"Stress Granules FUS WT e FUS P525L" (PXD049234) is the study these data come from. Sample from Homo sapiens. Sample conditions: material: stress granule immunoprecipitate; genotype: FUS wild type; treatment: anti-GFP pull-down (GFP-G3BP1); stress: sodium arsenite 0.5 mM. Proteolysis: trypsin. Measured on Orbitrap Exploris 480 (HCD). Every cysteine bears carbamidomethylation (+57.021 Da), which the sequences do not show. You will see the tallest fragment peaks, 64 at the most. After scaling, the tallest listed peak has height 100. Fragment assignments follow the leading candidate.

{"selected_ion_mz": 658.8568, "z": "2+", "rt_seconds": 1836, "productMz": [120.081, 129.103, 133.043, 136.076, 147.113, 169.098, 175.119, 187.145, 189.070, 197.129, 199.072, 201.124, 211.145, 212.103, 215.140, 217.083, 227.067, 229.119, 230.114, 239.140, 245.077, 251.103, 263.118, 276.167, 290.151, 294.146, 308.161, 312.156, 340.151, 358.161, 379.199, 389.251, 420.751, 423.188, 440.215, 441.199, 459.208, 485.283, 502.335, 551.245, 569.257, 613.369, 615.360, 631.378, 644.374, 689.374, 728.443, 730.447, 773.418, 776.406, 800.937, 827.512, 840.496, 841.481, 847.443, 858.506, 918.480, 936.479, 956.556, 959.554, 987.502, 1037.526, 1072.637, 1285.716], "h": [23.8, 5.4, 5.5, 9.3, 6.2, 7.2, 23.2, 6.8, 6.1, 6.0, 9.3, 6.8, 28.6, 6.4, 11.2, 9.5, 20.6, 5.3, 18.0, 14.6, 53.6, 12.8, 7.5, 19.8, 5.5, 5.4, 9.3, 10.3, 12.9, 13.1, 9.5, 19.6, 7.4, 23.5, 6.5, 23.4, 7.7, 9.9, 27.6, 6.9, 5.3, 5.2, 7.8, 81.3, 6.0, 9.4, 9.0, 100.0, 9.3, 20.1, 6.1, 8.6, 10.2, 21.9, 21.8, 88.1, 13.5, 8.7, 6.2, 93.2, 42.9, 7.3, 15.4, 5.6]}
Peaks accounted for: y1 (175.119), internal LT-28 (187.145), internal LT-18 (197.129), internal DL-28 (201.124), internal TQ-18 (212.103), internal LT (215.140), a2 (217.083), b2-18 (227.067), internal DL (229.119), internal TQ (230.114), b2 (245.077), y2 (276.167), b3-18 (340.151), b3 (358.161), y3 (389.251), y7-18^2+ (420.751), b4-18 (441.199), b4 (459.208), y4 (502.335), b5-18 (569.257), y5-18 (613.369), y5 (631.378), y6 (730.447), y7-18 (840.496), y7-17 (841.481), y7 (858.506), y8 (959.554), y9 (1072.637)
Match: EDLTQVELLTR [99%]
Modified residues: none
Theoretical neutral mass: 1315.6983 Da
Explained intensity: 64%
Bonds covered: 9 of 10
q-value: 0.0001
Residues the ladder does not order: E1-D2
Probable co-eluting peptide: MGGQPAFTDLEVITNRPK (3+), giving y1 (147.113), b2 (189.070), y5 (615.360), y6 (728.443), y7 (827.512), y8 (956.556), y11 (1285.716)